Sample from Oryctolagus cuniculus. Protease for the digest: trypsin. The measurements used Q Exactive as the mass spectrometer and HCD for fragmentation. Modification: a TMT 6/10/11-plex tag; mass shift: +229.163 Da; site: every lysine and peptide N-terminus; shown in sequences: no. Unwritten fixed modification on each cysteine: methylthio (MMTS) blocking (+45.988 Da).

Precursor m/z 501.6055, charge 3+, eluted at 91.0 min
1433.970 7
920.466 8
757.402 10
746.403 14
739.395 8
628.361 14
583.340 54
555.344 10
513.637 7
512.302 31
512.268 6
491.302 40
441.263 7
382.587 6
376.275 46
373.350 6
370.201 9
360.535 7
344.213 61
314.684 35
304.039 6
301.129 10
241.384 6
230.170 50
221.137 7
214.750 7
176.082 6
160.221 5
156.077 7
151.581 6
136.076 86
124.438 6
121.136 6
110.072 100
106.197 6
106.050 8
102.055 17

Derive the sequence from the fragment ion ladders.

Neutral precursor mass: 1501.795 Da, from m/z 501.6055 at charge 3+.

y ladder (C-terminus first), start = water + proton (19.018):
y1 376.275: +357.257 = K(+229.16)
y2 491.302: +115.027 = D
y3 628.361: +137.059 = H
y4 757.402: +129.041 = E
y5 920.466: +163.064 = Y
MH+ - last y ion: 582.34 = residues not identified by this step

Starting from a proton (1.007), the b series reads from the N-terminus:
b1 344.213: +343.206 = N with the terminal +229.16
b2 441.263: +97.050 = P
b3 512.302: +71.039 = A
b4 583.340: +71.038 = A
b5 746.403: +163.063 = Y

The matched peptide is NPAAYEHDK, calculated mass 1501.793 Da.

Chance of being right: 0.99
Annotated peaks: imm(E) 102.055; imm(H) 110.072; imm(Y) 136.076; cleaved tag 230.170; y3(2+) 314.684; b1 344.213; y4-H2O(2+) 370.201; y1 376.275; b2 441.263; y2 491.302; b3 512.302; a4 555.344; b4 583.340; y3 628.361; y4-H2O 739.395; b5 746.403; y4 757.402; y5 920.466